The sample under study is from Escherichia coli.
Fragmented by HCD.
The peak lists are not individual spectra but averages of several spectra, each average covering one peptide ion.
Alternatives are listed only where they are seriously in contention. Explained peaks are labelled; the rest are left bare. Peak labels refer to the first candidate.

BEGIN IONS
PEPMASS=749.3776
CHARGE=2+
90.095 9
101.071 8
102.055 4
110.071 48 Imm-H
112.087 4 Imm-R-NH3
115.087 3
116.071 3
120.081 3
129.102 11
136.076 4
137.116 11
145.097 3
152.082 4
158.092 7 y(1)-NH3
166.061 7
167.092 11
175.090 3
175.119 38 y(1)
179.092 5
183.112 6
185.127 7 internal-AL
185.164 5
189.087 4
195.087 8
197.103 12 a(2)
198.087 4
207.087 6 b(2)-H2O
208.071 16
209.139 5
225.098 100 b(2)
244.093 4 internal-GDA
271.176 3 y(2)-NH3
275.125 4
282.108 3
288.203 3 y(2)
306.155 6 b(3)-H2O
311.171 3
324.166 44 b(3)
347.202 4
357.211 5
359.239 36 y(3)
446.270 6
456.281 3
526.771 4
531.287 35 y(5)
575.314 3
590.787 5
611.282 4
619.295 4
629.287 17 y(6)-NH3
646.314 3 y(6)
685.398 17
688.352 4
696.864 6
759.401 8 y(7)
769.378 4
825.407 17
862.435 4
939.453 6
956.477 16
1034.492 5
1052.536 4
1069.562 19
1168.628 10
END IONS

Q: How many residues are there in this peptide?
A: It contains 13 residues.

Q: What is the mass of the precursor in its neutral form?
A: It is 1496.741 Da, since (m/z − 1.00728) × 2 gives that value.

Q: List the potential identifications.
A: SHVINM(+57.02)LDGDALR, 99%

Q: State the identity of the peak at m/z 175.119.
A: m/z 175.119 = y(1); the last residue (R), charge 1+.

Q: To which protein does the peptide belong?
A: Formate-dependent phosphoribosylglycinamide formyltransferase (purT, P33221), residues 56 to 68.

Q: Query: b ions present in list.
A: b2 and b3.

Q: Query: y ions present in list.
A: y1, y2, y3, y5, y6 and y7.